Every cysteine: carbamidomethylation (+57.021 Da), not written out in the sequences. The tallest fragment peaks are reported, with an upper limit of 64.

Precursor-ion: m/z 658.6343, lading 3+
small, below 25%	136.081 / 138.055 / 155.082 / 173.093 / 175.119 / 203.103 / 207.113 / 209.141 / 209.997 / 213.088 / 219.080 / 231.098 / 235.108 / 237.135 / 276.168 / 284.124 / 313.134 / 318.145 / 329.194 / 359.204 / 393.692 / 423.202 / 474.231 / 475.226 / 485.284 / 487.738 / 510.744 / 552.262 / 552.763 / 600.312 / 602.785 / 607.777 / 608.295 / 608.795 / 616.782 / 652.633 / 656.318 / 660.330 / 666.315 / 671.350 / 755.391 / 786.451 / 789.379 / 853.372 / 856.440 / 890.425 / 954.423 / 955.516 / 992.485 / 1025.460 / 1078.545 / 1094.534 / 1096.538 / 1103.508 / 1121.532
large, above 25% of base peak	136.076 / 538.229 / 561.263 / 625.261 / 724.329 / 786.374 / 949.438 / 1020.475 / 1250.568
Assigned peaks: y5 = 625.261; b7 = 786.374; imm. Y = 136.076; y6 = 724.329; b10++ = 561.263; b8 = 949.438; b9 = 1020.475; b11 = 1250.568; y4 = 538.229; y3 = 423.202; int. TE = 231.098; y7 = 853.372; y8 = 954.423; y6-CH4SO = 660.330; b11-H2O++ = 616.782; b10-H2O++ isotope = 552.763; y3-CH4SO = 359.204; b10-H2O = 1103.508; y4-CH4SO = 474.231; b10-H2O++ = 552.262; b5 = 600.312; y7-CH4SO = 789.379; y8-CH4SO = 890.425; y1 = 175.119; b10 = 1121.532; a9 = 992.485; b8++ = 475.226; b7++ = 393.692; y3-H2O++ = 203.103; b9++ = 510.744; int. AT = 173.093; int. YA = 235.108; int. YA-CO = 207.113; int. AT-H2O = 155.082; b12-H2O++ = 666.315; y9 = 1025.460; b6 = 671.350; b4 = 485.284; y5++ = 313.134; precursor-H2O+++ = 652.633; y2 = 276.168; int. TE-H2O = 213.088
Best match: SRIQDADYATEVSN[+0.9840]M[+15.9949]TR
Certainty: 99%
Error: +0.7 ppm; Intensity explained: 86%; Cleavages seen: 13 of 16; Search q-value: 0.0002; Source protein: Flagellin (fliC, Q0JYN2); Position in protein: 392-408; Taxon: Cupriavidus necator

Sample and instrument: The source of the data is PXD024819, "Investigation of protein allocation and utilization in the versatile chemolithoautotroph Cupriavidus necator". The sample was obtained from Cupriavidus necator H16. Recorded for this sample: strain: H16 (DSM 428); genome: GCA_000009285.2; material: whole cells; setting: chemostat steady state; medium: minimal medium, ammonium limitation (fructose carbon source); dilution rate: 0.20 per hour. Protease: trypsin. Acquired on Q Exactive HF with HCD.